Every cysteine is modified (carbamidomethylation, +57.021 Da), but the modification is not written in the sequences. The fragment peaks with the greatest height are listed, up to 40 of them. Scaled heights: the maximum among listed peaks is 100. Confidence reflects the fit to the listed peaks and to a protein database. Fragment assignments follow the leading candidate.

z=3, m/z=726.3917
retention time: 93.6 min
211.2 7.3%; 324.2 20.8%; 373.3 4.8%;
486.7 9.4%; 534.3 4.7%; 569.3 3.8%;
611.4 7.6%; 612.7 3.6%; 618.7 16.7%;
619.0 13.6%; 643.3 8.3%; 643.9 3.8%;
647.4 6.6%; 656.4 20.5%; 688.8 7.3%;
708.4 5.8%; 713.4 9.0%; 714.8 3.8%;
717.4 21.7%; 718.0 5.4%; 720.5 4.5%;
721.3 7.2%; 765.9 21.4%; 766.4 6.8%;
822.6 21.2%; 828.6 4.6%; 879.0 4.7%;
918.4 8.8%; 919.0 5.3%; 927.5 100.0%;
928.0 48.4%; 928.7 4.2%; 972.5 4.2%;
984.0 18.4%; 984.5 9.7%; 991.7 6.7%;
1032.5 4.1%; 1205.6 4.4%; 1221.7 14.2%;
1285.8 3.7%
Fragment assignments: y6 721.3, y8 972.5, y11 1285.8, y11^2 643.3, y14^2 765.9, y15^2 822.6, y16^2 879.0, y17^2 927.5, y17^3 618.7, y18^2 984.0, y18^3 656.4, y19^2 1032.5, y19^3 688.8, b2 211.2, b3 324.2, b5 534.3, b6 647.4, b12 1205.6, y13-18^2 713.4, y17-18^2 918.4, b7-17 717.4, y8^2 or b10-18^2 486.7
Peptide call: LPLPILSGTPTDNHGNYIVR
Confidence in the match: very likely, 90%
Elemental formula: C98H157N27O29
Bond coverage: 9 of 19
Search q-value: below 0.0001
Taxon: Prymnesium parvum
Measured neutral mass: 2176.153 Da
Order not fixed by the main ion series: S7-T9, P10-D12, N13-H14, G15-R20

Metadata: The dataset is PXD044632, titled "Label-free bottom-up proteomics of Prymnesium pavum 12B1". Origin (species): Prymnesium parvum. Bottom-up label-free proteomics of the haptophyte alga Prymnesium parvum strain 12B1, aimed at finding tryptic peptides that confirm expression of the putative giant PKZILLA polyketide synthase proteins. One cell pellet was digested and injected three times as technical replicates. Sample conditions: strain: 12B1; material: lyophilized cell pellet; extract: tryptic peptides (urea/SDS lysate). Proteins were cut into peptides with trypsin. Setup: Orbitrap Fusion, CID. Low-resolution MS/MS; allow 0.5 m/z on fragment masses.